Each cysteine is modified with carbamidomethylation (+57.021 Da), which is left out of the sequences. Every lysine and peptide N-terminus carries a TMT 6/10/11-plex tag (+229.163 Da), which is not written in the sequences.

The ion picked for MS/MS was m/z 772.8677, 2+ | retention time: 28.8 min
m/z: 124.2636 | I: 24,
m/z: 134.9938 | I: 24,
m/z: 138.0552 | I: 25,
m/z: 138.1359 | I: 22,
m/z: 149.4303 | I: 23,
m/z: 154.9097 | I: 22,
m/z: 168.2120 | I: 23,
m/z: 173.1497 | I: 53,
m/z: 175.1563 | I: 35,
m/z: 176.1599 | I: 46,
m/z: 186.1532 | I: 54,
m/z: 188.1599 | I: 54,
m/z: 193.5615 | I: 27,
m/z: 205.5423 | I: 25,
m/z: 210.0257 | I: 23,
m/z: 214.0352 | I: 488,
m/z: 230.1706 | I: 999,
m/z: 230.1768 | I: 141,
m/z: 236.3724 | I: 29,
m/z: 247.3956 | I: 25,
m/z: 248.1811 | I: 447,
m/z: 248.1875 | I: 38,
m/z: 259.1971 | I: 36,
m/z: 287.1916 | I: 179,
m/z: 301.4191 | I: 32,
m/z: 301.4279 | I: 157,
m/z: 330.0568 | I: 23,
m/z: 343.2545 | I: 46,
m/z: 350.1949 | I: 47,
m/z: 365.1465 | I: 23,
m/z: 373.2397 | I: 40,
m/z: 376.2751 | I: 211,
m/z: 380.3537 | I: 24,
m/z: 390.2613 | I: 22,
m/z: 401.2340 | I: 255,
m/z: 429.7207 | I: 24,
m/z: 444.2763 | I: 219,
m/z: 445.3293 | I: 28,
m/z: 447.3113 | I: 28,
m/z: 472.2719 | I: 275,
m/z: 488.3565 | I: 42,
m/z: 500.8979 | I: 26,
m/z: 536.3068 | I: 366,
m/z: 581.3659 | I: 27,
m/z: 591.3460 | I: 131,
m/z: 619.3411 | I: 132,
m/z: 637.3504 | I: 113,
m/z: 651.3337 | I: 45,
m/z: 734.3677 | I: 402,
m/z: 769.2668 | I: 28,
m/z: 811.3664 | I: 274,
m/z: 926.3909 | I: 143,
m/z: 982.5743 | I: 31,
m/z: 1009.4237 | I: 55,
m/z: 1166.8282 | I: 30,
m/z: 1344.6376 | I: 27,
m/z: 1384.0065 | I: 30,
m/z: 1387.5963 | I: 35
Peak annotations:
ion	m/z
intact tag	230.1706
a1	259.1971
b1	287.1916
a2	373.2397
y1	376.2751
b2	401.2340
a3	444.2763
b3	472.2719
y2	536.3068
a4	591.3460
b4	619.3411
y3	651.3337
b5	734.3677
y4	811.3664
y5	926.3909
b7	1009.4237
Leading candidate: GNAFN[Deamidated]CDCK
ID confidence: very strong, 99%
Molecular formula: C58[13C]8H103N15[15N]2O21S2
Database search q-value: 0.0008
Protein match: Leucine-rich glioma-inactivated protein 1 (Lgi1, Q9JIA1)
Location: 172-180
Protein's organism: Mus musculus
Measured neutral mass: 1543.721 Da
Order taken from the database: none

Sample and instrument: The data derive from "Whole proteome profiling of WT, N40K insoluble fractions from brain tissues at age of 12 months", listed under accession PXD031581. The sample was prepared from Mus musculus. Sample conditions: run type: fraction series; material: hippocampus; time: 12 months of age; extract: RIPA-insoluble fraction (8 M urea, 2% SDS); tmt mix: wild type and N40K transgenic; fraction: 34. The peptides come from proteins digested with trypsin. These are HCD spectra acquired on Q Exactive HF.